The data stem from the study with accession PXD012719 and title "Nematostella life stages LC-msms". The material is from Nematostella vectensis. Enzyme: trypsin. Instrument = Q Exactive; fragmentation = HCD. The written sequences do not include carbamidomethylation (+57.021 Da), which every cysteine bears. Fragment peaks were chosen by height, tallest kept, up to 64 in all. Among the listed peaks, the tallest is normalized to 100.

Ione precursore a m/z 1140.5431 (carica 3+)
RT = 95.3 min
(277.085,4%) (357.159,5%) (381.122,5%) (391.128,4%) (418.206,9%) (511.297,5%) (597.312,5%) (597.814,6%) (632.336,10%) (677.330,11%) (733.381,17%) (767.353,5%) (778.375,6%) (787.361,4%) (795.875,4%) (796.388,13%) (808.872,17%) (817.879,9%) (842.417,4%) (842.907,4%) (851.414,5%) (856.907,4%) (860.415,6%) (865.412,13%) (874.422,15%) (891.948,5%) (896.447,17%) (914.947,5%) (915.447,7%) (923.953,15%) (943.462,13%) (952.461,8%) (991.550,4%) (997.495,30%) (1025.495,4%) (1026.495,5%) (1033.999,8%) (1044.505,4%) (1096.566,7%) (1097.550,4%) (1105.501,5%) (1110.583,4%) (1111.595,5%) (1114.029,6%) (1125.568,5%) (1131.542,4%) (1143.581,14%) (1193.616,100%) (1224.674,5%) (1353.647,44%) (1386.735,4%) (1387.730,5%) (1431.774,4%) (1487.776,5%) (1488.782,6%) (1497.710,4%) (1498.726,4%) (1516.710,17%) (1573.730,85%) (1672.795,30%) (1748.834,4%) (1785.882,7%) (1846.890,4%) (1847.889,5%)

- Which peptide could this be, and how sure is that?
  TKHENSVFTVM[+15.9949]ENTLVGYCPVTYTTLNER
Match confidence: 99%
Also possible: none

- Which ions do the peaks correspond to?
  int M[+15.9949]E 277.085, int CPV 357.159, int GYC 381.122, int M[+15.9949]EN 391.128, y3 418.206, y10^2 597.312, y10^2 M+1 597.814, y5 632.336, y11^2 677.330, y6 733.381, b13^2 767.353, b7-H2O 778.375, y13^2 787.361, b7 796.388, b14-H2O^2 808.872, b14^2 817.879, b15-H2O^2 865.412, b15^2 874.422, y7 896.447, b16-H2O^2 914.947, b16-NH3^2 915.447, b16^2 923.953, b8 943.462, b17^2 952.461, y8 997.495, b18-NH3^2 1025.495, b9-H2O 1026.495, b18^2 1033.999, b9 1044.505, y9 1096.566, b19-NH3^2 1105.501, b19^2 1114.029, b10-H2O 1125.568, b10 1143.581, y10 1193.616, y11 1353.647, y12 1516.710, y13 1573.730, y14 1672.795, y15 1785.882, b16 1846.890, b16 M+1 1847.889

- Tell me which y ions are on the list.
  y3, y5, y6, y7, y8, y9, y10, y11, y12, y13, y14 and y15.

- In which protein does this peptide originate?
  Vitellogenin (NEMVEDRAFT_v1g205229, A7S177), residues 217 to 245.

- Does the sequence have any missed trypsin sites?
  1 missed, following K2.

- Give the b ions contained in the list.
  b7, b8, b9, b10, b13, b14, b15, b16, b17, b18 and b19.